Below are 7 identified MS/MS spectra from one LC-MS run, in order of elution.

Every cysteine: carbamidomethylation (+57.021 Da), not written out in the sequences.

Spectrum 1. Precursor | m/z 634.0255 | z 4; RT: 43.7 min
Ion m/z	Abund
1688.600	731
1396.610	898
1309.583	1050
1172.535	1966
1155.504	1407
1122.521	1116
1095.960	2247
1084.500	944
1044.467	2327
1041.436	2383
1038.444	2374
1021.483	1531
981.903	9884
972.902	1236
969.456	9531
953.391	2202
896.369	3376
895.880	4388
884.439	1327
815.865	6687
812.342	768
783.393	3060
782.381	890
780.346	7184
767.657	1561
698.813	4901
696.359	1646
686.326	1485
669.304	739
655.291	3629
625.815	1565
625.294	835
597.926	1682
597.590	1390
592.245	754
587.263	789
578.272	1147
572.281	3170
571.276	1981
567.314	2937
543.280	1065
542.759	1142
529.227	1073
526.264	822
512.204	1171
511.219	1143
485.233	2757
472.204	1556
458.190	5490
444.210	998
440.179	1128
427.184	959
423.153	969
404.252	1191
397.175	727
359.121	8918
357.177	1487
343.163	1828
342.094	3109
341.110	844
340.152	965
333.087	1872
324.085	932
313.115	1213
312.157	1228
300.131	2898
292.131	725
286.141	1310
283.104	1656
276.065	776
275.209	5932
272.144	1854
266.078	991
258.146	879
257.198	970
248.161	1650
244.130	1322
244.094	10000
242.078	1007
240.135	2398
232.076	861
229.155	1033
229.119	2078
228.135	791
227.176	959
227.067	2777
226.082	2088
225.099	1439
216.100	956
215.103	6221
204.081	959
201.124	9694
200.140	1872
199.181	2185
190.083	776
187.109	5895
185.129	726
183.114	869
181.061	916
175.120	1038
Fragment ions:
275.209	y(2)
404.252	y(3)
567.314	y(4)
696.359	y(5)
783.393	y(6)
884.439	y(7)
1044.467	y(8)
1172.535	y(9)
1309.583	y(10)
655.291	y(10)²⁺
1396.610	y(11)
698.813	y(11)²⁺
780.346	y(12)²⁺
815.865	y(13)²⁺
895.880	y(14)²⁺
597.590	y(14)³⁺
953.391	y(15)²⁺
981.903	y(16)²⁺
1038.444	y(17)²⁺
1095.960	y(18)²⁺
215.103	b(2)
343.163	b(3)
458.190	b(4)
571.276	b(5)
257.198	y(2)-H2O
1155.504	y(9)-NH3
972.902	y(16)-H2O²⁺
440.179	b(4)-H2O
187.109	a(2)
543.280	a(5)
201.124	int DI-CO
204.081	int CA-CO
216.100	int DQ-CO
225.099	int SH
229.119	int DI
232.076	int CA
240.135	int EK-H2O
244.094	int DQ
258.146	int EK
276.065	int DC
286.141	int DIG
333.087	int GDC
357.177	int QDI
359.121	int DQD
472.204	int DQDI
597.926	y(14)³⁺ 13C
Assignment: VDQDIGDCAYSHQCTSEYEKK - 99%
Modifications: only the fixed ones
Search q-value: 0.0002
Organism: Nematostella vectensis
Observed mass: 2532.073 Da
Order not fixed by the main ion series: V1-D2

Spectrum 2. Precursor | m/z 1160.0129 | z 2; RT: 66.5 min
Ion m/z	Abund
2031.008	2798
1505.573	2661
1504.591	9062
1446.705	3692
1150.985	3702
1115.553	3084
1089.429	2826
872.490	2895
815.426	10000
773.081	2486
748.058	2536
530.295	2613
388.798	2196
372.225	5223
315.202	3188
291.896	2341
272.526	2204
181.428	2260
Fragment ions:
315.202	y(3)
372.225	y(4)
530.295	y(6)
815.426	y(9)
1115.553	y(12)
1089.429	b(9)
1504.591	b(13)
1150.985	prec-H2O²⁺
Assignment: (+42.01)-ADEDRMDVDDTAQPSTSAGPAK - 90%
Modifications: acetylation on the N-terminus
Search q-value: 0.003
Organism: Nematostella vectensis
Observed mass: 2318.011 Da
Order not fixed by the main ion series: A1-D9, T11-Q13, P14-T16, S17-A18, P20-K22

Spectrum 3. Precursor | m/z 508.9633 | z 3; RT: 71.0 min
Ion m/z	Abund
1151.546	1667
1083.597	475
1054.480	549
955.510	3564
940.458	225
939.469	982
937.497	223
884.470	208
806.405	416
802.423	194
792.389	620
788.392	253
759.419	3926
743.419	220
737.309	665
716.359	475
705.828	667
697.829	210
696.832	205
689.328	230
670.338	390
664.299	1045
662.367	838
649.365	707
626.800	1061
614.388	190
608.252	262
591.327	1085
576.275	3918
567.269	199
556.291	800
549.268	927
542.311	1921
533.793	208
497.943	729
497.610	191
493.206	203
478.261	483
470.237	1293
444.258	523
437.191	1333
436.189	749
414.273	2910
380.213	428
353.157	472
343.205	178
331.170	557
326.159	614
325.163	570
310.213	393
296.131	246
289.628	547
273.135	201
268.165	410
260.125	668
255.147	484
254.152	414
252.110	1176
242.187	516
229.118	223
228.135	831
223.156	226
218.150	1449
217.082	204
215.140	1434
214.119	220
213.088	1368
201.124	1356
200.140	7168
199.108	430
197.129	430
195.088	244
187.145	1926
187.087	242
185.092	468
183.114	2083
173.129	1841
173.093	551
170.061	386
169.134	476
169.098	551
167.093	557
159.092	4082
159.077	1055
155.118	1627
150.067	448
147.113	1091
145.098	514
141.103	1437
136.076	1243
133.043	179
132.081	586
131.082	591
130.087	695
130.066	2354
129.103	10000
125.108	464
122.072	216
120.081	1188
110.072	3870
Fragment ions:
147.113	y(1)
218.150	y(2)
414.273	y(4)
614.388	y(6)
955.510	y(9)
478.261	y(9)²⁺
1083.597	y(10)
542.311	y(10)²⁺
228.135	b(2)
129.103	y(1)-H2O
130.087	y(1)-NH3
201.124	y(2)-NH3
937.497	y(9)-H2O
533.793	y(10)-NH3²⁺
200.140	a(2)
268.165	int PVA
310.213	int LPV
Assignment: NITIKPDESLPVAK - 99%
Modifications: none
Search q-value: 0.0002
Organism: Nematostella vectensis
Observed mass: 1523.868 Da
Order not fixed by the main ion series: N1-I2, T3-I4, P6-E8, S9-L10, P11-V12

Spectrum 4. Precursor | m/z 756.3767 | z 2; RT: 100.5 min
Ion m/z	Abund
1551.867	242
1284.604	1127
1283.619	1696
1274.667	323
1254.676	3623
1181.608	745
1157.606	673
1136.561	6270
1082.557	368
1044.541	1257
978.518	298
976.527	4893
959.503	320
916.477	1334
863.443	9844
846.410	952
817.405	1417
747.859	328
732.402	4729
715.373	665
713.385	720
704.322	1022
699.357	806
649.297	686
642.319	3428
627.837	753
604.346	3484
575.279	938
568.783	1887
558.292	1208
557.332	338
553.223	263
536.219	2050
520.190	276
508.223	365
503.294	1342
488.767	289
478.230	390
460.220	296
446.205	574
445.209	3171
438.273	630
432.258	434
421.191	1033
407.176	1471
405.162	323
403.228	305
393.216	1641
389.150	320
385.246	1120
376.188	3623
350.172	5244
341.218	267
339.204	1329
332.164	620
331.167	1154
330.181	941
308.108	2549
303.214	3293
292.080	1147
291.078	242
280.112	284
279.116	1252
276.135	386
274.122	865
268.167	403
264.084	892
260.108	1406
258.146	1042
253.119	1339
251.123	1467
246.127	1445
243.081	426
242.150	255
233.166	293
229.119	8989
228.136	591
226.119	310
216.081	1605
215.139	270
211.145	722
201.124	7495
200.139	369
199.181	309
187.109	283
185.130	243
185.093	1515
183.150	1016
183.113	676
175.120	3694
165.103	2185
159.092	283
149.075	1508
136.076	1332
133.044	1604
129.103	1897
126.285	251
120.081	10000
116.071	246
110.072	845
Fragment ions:
175.120	y(1)
303.214	y(2)
432.258	y(3)
503.294	y(4)
604.346	y(5)
732.402	y(6)
863.443	y(7)
976.527	y(8)
488.767	y(8)²⁺
1136.561	y(9)
568.783	y(9)²⁺
1283.619	y(10)
642.319	y(10)²⁺
229.119	b(2)
376.188	b(3)
536.219	b(4)
649.297	b(5)
715.373	y(6)-NH3
846.410	y(7)-NH3
959.503	y(8)-NH3
201.124	a(2)
508.223	a(4)
747.859	prec-NH3²⁺
246.127	int CI-CO
258.146	int EK
260.108	int MQ
274.122	int CI
280.112	int FC-CO
308.108	int FC
405.162	int CIM
421.191	int LFC
120.081	imm. F
133.044	imm. C(cam)
Assignment: DLFCIMQTAEKR - 99%
Modifications: only the fixed ones
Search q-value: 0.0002
Organism: Nematostella vectensis
Observed mass: 1510.739 Da
Order not fixed by the main ion series: D1-L2

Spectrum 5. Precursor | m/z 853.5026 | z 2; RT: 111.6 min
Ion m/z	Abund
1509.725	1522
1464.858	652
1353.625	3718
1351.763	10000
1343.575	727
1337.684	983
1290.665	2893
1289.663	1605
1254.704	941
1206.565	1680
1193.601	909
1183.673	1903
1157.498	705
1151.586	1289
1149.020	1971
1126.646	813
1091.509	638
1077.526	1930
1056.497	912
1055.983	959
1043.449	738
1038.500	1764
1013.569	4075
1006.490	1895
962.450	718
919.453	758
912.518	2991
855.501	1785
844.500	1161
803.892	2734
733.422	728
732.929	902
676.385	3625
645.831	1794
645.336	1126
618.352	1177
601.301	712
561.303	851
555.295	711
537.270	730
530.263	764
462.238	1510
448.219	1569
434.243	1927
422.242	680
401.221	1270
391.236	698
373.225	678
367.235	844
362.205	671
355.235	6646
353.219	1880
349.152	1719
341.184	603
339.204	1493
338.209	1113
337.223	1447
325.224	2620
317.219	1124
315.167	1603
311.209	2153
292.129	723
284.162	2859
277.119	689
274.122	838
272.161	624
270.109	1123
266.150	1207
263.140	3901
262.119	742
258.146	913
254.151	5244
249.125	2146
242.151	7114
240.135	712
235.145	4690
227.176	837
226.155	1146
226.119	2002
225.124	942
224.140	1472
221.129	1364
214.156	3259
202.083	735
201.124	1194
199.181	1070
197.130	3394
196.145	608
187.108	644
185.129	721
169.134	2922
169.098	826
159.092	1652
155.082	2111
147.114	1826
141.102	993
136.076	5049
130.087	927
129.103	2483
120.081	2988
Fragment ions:
147.114	y(1)
855.501	y(8)
912.518	y(9)
1013.569	y(10)
1126.646	y(11)
1183.673	y(12)
1254.704	y(13)
1351.763	y(14)
676.385	y(14)²⁺
1464.858	y(15)
732.929	y(15)²⁺
242.151	b(2)
355.235	b(3)
129.103	y(1)-H2O
130.087	y(1)-NH3
224.140	b(2)-H2O
225.124	b(2)-NH3
337.223	b(3)-H2O
338.209	b(3)-NH3
214.156	a(2)
844.500	prec-H2O²⁺
226.119	int PAG
254.151	int GIT-H2O
272.161	int GIT
339.204	int LPAG
Assignment: QLLPAGITGPALNEALK - 99%
Modifications: none
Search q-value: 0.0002
Organism: Nematostella vectensis
Observed mass: 1704.991 Da
Order not fixed by the main ion series: Q1-L2, P10-L16

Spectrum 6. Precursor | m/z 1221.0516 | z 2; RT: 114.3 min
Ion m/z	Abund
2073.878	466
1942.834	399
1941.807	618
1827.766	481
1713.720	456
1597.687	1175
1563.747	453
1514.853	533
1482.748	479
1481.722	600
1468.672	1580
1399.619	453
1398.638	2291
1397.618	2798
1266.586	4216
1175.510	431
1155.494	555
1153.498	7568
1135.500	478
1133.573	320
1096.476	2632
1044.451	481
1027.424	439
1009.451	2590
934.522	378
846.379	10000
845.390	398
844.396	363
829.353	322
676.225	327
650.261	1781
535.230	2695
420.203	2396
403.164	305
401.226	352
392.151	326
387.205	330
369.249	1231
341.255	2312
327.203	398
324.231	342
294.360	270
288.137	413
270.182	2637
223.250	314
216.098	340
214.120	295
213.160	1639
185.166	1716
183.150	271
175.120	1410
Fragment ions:
175.120	y(1)
420.203	y(3)
535.230	y(4)
650.261	y(5)
846.379	y(7)
1009.451	y(8)
1096.476	y(9)
1153.498	y(10)
1266.586	y(11)
1397.618	y(12)
1468.672	y(13)
1597.687	y(14)
1941.807	y(17)
213.160	b(2)
270.182	b(3)
369.249	b(4)
844.396	b(8)
1044.451	b(10)
1175.510	b(11)
829.353	y(7)-NH3
1135.500	y(10)-H2O
1155.494	y(21)-H2O²⁺
1027.424	b(10)-NH3
185.166	a(2)
341.255	a(4)
288.137	int GVM
387.205	int VGVM
403.164	int GVMD
Assignment: LVGVMDNDEAMLGSYPVDDNMR - 99%
Modifications: none
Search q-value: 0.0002
Organism: Nematostella vectensis
Observed mass: 2440.089 Da
Order not fixed by the main ion series: L1-V2, D6-D8, P16-V17, N20-M21

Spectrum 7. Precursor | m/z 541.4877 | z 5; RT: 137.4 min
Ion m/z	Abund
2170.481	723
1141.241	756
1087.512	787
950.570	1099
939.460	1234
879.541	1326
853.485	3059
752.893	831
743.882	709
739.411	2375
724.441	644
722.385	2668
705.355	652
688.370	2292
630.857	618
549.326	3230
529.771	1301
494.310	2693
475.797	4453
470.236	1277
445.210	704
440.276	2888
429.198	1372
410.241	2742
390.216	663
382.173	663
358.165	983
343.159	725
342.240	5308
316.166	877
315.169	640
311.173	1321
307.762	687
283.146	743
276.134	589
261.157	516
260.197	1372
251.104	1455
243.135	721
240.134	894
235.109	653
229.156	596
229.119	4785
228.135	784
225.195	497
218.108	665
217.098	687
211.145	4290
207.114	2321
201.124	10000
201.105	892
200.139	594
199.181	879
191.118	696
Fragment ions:
260.197	y(2)
494.310	y(4)
879.541	y(8)
440.276	y(8)²⁺
950.570	y(9)
475.797	y(9)²⁺
549.326	y(10)²⁺
630.857	y(11)²⁺
688.370	y(12)²⁺
752.893	y(13)²⁺
235.109	b(2)
939.460	b(8)
470.236	b(8)²⁺
743.882	y(13)-H2O²⁺
217.098	b(2)-H2O
316.166	b(3)-H2O
207.114	a(2)
276.134	int FAG
Assignment: FSVDSFKQFLEDYFAGSLKPHIK - 90%
Modifications: none
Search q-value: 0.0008
Organism: Nematostella vectensis
Observed mass: 2702.402 Da
Order not fixed by the main ion series: F1-S2, V3-Q8, F9-L10, G16-K19, P20-H21, I22-K23

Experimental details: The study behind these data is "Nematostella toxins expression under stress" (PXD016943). organism=Nematostella vectensis. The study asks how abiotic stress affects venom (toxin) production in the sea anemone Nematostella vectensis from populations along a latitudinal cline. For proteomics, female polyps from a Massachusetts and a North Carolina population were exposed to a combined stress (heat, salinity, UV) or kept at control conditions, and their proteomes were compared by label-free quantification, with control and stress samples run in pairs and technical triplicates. The sample: material: whole polyps (3 females pooled); strain: North Carolina population; treatment: control (20 °C, normal conditions). For digestion, trypsin was used. Run on Q Exactive, fragmented with HCD.